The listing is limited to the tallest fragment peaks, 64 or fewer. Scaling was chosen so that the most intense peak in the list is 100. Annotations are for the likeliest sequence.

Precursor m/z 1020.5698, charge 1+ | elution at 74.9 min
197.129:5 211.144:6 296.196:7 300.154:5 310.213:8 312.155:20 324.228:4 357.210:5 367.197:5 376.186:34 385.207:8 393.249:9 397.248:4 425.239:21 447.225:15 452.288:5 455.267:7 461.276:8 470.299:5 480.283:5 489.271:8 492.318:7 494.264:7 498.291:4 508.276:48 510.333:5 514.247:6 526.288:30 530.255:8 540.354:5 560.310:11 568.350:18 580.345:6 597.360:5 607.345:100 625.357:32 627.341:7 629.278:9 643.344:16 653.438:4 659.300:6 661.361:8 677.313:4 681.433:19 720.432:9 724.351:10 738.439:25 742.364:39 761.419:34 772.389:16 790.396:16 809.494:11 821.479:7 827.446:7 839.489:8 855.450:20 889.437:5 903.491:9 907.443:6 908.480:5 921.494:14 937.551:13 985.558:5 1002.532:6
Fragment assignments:
b3 +DPV 312.155
b4 +L 425.239
b5 +T 526.288
b6 +V 625.357
b7 +I 738.439
b8 +T 839.489
b5-H2O 508.276
b6-H2O 607.345
b7-H2O 720.432
b8-H2O 821.479
a4 397.248
a5 498.291
a6 597.360
internal PVL 310.213
internal PVLTV 510.333
Best match: DPVLTVITY - almost certain
Modifications: none
Molecular formula: C48H77N9O15
Mass error: +8.4 ppm
Matched intensity: 40%
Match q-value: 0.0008
Order not fixed by the main ion series: D1-V3

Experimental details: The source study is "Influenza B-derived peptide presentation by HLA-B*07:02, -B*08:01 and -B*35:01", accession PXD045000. Biological source: Homo sapiens. Sample conditions: strain: C1R.B*35:01; material: B-lymphoblastoid cells; genotype: transfected with HLA-B*35:01; treatment: uninfected; extract: HLA class I peptides immunopurified with W6/32 antibody; fraction: pool 5. No protease digestion was performed before the peptides were measured. Data acquired on Q Exactive.